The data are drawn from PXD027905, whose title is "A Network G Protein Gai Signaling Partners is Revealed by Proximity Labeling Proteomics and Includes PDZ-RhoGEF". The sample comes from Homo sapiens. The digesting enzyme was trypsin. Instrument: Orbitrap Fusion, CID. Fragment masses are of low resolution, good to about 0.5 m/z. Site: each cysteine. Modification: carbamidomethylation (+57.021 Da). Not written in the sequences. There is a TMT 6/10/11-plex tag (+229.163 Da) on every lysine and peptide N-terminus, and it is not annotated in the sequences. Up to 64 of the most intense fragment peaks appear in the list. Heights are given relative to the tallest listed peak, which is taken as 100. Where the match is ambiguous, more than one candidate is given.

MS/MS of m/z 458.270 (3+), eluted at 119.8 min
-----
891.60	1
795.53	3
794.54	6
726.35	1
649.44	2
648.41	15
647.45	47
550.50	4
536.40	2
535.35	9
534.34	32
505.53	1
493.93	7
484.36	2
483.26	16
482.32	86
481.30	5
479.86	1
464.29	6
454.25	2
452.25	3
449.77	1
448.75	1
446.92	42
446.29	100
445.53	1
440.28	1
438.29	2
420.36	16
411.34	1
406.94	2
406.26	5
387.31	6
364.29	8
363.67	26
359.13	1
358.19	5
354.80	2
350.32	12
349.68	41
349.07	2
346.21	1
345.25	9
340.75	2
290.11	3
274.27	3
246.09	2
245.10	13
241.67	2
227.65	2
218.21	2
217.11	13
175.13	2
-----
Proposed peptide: DHPFIFLVR [99%]
Chemical formula: C64[13C]4H102N15[15N]O14 | Backbone bonds with an ion: 8 of 8 | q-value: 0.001 | Species: Homo sapiens | Neutral mass: 1371.788 Da
Annotation:
175.13: y1
241.67: b2(2+)
274.27: y2
290.11: b3(2+)
345.25: b1
354.80: b4-18(2+)
363.67: b4(2+)
387.31: y3
420.36: b5(2+)
446.29: y7(2+)
464.29: b2-18
482.32: b2
483.26: b2 13C
493.93: b6(2+)
534.34: y4
535.35: y4 13C
550.50: b7(2+)
647.45: y5
648.41: y5 13C
794.54: y6
795.53: y6 13C
891.60: y7